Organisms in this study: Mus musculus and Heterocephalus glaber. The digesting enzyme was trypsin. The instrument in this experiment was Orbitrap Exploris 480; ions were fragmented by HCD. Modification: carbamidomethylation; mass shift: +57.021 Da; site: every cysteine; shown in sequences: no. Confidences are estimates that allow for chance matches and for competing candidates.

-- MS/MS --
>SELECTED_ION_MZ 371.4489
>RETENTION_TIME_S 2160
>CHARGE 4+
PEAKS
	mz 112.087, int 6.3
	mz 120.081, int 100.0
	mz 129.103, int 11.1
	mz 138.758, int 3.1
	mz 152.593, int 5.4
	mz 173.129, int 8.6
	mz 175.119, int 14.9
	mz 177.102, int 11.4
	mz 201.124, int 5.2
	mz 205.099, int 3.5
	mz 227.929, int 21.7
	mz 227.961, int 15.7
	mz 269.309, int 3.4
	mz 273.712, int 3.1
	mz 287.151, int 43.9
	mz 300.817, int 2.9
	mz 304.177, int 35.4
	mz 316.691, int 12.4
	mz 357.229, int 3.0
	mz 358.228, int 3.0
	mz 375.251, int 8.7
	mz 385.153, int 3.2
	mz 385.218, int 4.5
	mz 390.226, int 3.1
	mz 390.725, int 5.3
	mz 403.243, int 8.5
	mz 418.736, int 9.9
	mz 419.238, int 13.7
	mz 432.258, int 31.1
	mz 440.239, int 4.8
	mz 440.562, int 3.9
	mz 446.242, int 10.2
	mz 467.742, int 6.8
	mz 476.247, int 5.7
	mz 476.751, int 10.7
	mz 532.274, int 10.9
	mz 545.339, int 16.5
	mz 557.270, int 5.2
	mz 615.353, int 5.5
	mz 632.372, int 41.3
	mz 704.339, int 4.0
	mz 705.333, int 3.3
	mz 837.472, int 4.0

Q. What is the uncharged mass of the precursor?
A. Using (m/z − 1.00728) × 4, the mass is 1481.766 Da.

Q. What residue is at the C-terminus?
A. That is arginine (R).

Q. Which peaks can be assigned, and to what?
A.
y(1)+	175.119
y(3)+	432.258
y(4)+	545.339
y(5)+	632.372
y(5)++	316.691
y(6)++	390.226
y(7)++	418.736
y(8)++	476.247
b(2)+	304.177
b(2)++	152.593
b(3)+	403.243
b(6)+	704.339
y(5)-NH3+	615.353
y(8)-NH3++	467.742
b(2)-NH3+	287.151
a(3)+	375.251
int. SL-CO	173.129
int. GF-CO	177.102
int. SL	201.124
int. GF	205.099
int. RVE	385.218
R-NH3 immonium	112.087
F immonium	120.081

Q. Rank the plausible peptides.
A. FRVEDGFSLKER
Chance of being right: 99%

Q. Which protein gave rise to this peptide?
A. Antithrombin-III (Serpinc1, A0AAX6PKN1, Heterocephalus glaber), residues 409 to 420; the same sequence is also encoded elsewhere (other genes: 1).

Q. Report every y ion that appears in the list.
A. y1, y3, y4, y5, y6, y7 and y8.